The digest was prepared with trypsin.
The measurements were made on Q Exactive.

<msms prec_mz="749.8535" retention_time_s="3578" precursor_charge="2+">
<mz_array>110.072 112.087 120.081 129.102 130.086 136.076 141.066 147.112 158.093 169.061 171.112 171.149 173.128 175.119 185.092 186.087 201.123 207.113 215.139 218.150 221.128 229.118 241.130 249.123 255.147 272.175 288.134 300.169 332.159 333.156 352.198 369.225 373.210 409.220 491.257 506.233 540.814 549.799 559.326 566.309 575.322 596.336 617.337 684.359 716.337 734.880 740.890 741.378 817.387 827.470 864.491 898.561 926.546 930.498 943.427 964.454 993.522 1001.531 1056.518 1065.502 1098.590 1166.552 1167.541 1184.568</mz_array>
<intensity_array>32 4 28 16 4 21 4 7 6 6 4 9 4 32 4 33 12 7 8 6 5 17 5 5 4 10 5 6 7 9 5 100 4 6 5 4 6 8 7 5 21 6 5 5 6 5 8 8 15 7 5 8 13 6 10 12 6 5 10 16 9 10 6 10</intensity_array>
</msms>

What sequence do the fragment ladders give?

Neutral precursor mass: 1497.692 Da, from m/z 749.8535 at charge 2+.

Here is the y series, read from the C-terminus and starting from water plus a proton (19.018):
y1 175.119: +156.101 = R
y2 272.175: +97.056 = P
y3 369.225: +97.050 = P
y ion 716.337: +347.112 = a stretch of undetermined residues
y ion 817.387: +101.050 = T
y ion 964.454: +147.067 = F
y ion 1065.502: +101.048 = T
y ion 1166.552: +101.050 = T
MH+ exceeds the last y ion by 332.15, corresponding to a stretch of undetermined residues

Starting from a proton (1.007), the b series reads from the N-terminus:
b2 186.087: +185.080 = perhaps A + N, or G + Q (order unknown)
b3 333.156: +147.069 = F

That gives {185.080}FTTFT{347.112}PPR; these steps do not settle the rest.

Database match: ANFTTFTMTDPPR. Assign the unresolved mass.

Gap 185.080 -> AN (185.080)
Gap 347.112 -> MTD (347.115)
Its calculated mass is 1497.692 Da, and the precursor gives 1497.692.

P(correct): 99%
Annotation:
175.119: y1 +R
272.175: y2 +P
369.225: y3 +P
716.337: y6 +MTD
817.387: y7 +T
964.454: y8 +F
1065.502: y9 +T
1166.552: y10 +T
186.087: b2 +AN
333.156: b3 +F
255.147: y2-NH3
352.198: y3-NH3
169.061: b2-NH3
158.093: a2
221.128: internal FT-CO
249.123: internal FT
112.087: imm(R-NH3)
120.081: imm(F)